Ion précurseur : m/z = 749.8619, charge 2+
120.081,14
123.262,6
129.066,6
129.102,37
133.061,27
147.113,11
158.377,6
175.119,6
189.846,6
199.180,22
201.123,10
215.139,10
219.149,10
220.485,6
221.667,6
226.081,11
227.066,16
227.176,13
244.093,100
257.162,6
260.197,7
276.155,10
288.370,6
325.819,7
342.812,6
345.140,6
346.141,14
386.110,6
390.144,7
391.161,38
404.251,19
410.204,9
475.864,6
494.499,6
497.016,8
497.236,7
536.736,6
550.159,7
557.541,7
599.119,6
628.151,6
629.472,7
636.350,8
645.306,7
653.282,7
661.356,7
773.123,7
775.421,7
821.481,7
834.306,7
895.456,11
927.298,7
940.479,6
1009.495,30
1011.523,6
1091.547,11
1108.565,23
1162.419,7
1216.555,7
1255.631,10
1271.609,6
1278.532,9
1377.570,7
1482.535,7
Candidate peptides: {"DQFVNFSEQKEK": 0.99}
Mods: none; Calculated mass: 1497.7100 Da; Mass error: -0.5 ppm; Matched intensity: 49%; Backbone bonds with an ion: 8 of 11; Species: Homo sapiens; Neutral mass: 1497.709 Da; Order not shown by the fragments: D1-Q2, F6-S7, E8-Q9
Peak identities:
  120.081 Imm-F
  129.102 y1-H2O
  147.113 y1
  226.081 b2-H2O
  227.066 b2-NH3
  244.093 b2
  257.162 int(QK)
  276.155 y2
  345.140 int(SEQ)
  391.161 b3
  404.251 y3
  661.356 y5
  895.456 y7
  1009.495 y8
  1091.547 y9-NH3
  1108.565 y9
  1255.631 y10

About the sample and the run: Source species: Homo sapiens. The sample: clinical group: histologically normal; time: fetal; material: ovary; extract: basic reversed-phase peptide fractionation; method: basic reversed-phase fractionation, LTQ Orbitrap Elite; fraction: 19. MS2 fragmentation method: HCD.